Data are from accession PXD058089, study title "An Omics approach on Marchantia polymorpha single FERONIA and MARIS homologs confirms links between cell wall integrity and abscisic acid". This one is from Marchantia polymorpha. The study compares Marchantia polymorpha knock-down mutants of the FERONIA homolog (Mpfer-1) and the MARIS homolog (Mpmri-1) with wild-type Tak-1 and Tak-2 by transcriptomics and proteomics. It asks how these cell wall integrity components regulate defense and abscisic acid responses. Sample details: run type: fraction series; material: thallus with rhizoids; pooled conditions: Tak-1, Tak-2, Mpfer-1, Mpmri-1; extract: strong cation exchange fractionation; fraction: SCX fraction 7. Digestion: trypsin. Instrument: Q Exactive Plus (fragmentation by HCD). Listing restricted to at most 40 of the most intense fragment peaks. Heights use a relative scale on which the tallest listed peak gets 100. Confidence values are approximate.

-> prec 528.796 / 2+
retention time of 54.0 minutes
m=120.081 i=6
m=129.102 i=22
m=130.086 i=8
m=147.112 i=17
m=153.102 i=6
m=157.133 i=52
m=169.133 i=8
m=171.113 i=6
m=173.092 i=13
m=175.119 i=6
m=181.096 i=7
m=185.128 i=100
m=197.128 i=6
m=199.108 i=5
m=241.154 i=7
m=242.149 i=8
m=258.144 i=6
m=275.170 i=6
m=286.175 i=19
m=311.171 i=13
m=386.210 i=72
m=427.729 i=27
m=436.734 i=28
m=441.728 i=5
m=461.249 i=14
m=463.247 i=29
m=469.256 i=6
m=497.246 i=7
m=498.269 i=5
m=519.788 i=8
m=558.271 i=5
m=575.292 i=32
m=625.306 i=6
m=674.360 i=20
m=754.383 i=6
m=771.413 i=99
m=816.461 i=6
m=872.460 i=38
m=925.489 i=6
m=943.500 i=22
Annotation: y(1) +K at 147.112; y(2) +Q at 275.170; y(3) +W at 461.249; y(4) +N at 575.292; y(5) +V at 674.360; y(6) +P at 771.413; y(6)(2+) at 386.210; y(7) +T at 872.460; y(7)(2+) at 436.734; y(8) +A at 943.500; b(2) +IA at 185.128; b(3) +T at 286.175; y(1)-H2O at 129.102; y(1)-NH3 at 130.086; y(2)-NH3 at 258.144; y(4)-NH3 at 558.271; y(6)-NH3 at 754.383; y(7)-H2O(2+) at 427.729; y(8)-H2O at 925.489; y(8)-H2O(2+) at 463.247; a(2) at 157.133; precursor-H2O(2+) at 519.788; int. PV-CO at 169.133; int. TP-CO at 171.113; int. AT at 173.092; int. TP-H2O at 181.096; int. PV at 197.128; int. TP at 199.108; int. PVN at 311.171; int. PVNW at 497.246; int. PVNWQ at 625.306
Interpretation: IATPVNWQK
Match confidence: very strong, 99%
PTMs: none | Chemical formula: C49H77N13O13 | Explained intensity: 93% | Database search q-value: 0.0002 | Taxon: Marchantia polymorpha | Neutral mass: 1055.577 Da